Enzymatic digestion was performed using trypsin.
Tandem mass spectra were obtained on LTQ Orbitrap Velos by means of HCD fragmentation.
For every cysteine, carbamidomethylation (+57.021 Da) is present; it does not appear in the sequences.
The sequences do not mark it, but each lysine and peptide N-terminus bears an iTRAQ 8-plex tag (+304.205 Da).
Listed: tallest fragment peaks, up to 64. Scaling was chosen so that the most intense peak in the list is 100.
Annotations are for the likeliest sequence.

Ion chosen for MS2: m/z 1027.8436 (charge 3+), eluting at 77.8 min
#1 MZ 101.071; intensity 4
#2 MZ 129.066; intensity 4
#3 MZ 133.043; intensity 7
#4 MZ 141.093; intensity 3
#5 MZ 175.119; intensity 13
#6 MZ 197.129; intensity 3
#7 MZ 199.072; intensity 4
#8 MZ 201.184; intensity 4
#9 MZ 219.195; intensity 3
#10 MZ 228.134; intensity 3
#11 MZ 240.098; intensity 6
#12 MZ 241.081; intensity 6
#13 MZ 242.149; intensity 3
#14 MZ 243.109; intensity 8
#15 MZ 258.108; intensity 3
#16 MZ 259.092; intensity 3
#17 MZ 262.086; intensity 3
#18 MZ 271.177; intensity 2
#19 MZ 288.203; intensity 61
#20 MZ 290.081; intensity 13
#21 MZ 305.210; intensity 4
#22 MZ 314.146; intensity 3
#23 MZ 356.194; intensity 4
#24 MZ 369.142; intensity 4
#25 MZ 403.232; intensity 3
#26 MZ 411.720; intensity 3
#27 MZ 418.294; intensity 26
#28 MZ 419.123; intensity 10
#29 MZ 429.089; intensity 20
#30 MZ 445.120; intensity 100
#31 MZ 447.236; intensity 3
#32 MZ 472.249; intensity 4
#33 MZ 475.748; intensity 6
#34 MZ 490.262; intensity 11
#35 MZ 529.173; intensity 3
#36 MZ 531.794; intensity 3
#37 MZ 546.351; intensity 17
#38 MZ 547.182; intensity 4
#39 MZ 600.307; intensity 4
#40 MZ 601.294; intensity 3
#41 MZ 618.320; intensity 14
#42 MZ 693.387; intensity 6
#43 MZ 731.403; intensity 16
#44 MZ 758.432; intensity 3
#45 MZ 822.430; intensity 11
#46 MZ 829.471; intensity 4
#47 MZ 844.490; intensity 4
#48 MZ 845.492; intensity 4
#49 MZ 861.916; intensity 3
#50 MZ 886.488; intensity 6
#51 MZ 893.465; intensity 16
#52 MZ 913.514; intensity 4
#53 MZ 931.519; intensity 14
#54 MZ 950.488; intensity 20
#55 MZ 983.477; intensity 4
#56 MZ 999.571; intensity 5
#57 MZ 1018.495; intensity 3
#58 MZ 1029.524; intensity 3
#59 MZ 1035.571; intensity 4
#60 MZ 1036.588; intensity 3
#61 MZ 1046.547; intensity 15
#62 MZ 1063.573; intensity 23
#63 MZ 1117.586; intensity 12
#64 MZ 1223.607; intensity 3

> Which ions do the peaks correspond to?
immonium Q: 101.071
internal-AG: 129.066
immonium C(cam): 133.043
y1: 175.119
internal-LN: 228.134
internal-EQ-H2O: 240.098
internal-EE-H2O: 241.081
internal-QL: 242.149
internal-NQ: 243.109
internal-EQ: 258.108
internal-EE: 259.092
internal-CE-CO: 262.086
y2-NH3: 271.177
y2: 288.203
internal-CE: 290.081
tag ion: 305.210
internal-NQA: 314.146
internal-QLN: 356.194
y3: 403.232
b1: 418.294
internal-CEE: 419.123
y4-H2O: 472.249
y4: 490.262
b2: 546.351
internal-CEEQ: 547.182
y5-H2O: 600.307
y5-NH3: 601.294
y5: 618.320
b3: 693.387
y6: 731.403
b4-CH4SO: 758.432
b4: 822.430
b5-CH4SO: 829.471
y7: 844.490
y7 iso1: 845.492
b6-CH4SO: 886.488
b5: 893.465
y8-H2O: 913.514
y8: 931.519
b6: 950.488
b7-CH4SO: 999.571
y9-NH3: 1029.524
a7: 1035.571
a7 iso1: 1036.588
y9: 1046.547
b7: 1063.573
y10: 1117.586
b8: 1223.607

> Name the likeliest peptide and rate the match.
LQM(+15.99)EAGLCEEQLNQADSLLQSDIR 99%

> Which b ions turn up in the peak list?
b1, b2, b3, b4, b5, b6, b7 and b8.